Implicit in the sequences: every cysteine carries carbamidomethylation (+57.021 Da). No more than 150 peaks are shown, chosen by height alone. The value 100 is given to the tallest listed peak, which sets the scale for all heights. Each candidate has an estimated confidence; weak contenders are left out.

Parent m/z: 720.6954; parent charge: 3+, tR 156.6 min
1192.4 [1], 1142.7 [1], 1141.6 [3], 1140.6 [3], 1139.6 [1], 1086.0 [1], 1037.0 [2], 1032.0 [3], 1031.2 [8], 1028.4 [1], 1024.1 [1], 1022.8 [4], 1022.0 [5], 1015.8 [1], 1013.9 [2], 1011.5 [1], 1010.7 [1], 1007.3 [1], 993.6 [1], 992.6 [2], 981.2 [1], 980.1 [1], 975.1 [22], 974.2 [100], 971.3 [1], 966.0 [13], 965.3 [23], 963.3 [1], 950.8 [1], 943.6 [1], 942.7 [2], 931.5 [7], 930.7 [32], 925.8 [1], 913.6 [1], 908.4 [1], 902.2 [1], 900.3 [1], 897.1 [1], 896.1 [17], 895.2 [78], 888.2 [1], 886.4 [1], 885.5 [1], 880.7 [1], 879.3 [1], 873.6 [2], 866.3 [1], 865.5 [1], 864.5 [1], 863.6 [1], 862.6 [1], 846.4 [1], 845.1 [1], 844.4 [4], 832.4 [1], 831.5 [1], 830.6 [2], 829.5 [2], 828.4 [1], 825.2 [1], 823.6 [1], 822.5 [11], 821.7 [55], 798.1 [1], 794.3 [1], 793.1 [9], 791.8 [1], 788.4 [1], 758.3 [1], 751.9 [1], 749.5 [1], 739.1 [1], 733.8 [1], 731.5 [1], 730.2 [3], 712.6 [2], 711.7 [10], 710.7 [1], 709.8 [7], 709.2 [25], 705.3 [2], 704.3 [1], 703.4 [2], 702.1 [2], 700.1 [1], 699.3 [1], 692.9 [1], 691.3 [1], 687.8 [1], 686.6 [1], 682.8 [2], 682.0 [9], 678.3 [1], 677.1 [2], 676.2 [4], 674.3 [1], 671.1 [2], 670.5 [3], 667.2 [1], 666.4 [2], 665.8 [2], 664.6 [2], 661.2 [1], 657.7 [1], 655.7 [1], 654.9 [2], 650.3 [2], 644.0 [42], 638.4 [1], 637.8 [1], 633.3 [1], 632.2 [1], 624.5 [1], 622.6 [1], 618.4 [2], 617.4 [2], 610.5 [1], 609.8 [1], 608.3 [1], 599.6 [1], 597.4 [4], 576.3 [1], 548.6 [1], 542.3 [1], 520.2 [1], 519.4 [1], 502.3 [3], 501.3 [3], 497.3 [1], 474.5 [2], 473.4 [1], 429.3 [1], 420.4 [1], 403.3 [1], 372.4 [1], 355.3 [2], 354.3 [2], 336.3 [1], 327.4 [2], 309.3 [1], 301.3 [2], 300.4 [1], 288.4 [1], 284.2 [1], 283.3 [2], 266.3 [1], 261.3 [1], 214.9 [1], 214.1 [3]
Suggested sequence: VNSAFGYASSALYVLDHFAK
Assignment confidence: 0.99
Monoisotopic mass: 2159.0688 Da
Precursor mass error: -2.0 ppm
Cleavages seen: 10 of 19
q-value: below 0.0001
Measured neutral mass: 2159.064 Da
Order not fixed by the main ion series: S9-V14, D16-K20
Peak labels: y_5 (617.4) | y_6 (730.2) | y_12^2+ (676.2) | y_13^2+ (711.7) | y_14^2+ (793.1) | y_15^2+ (821.7) | y_16^2+ (895.2) | y_17^2+ (930.7) | y_18^2+ (974.2) | y_19^2+ (1031.2) | b_2 (214.1) | y_18-18^2+ (965.3) | y_19-18^2+ (1022.0) | b_3-18 (283.3) | b_4-18 (354.3) | b_5-18 (501.3)

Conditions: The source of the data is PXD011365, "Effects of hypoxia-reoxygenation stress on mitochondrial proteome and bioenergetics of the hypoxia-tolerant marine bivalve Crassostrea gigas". Sample source (organism): Magallana gigas. Cleavage enzyme: trypsin. MS/MS fragmentation: CID. Fragment tolerance: 0.5 m/z.